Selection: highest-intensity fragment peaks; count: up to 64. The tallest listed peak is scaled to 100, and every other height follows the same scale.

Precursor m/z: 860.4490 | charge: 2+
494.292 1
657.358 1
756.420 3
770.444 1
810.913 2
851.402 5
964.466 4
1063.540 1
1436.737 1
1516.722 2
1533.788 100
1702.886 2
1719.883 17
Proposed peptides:
1. VSPPLYVLTSQC[+57.0215]LDK | confident
PTMs: carbamidomethylation on C12
Monoisotopic mass: 1718.8913 Da
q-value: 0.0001
Species: Periconia digitata
Order not fixed by the main ion series: P4-L5, L8-K15
Explained peaks: y8 (964.466), y9 (1063.540), y12 (1436.737), y13 (1533.788), y14^2 (810.913), b5 (494.292), b6 (657.358), b7 (756.420), prec (1719.883)

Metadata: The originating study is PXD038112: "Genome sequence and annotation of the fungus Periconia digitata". The sample was prepared from Periconia digitata. Recorded for this sample: strain: Y3 (CNCM I-4278); material: mycelium. Protease for the digest: trypsin. Data acquired on timsTOF Pro.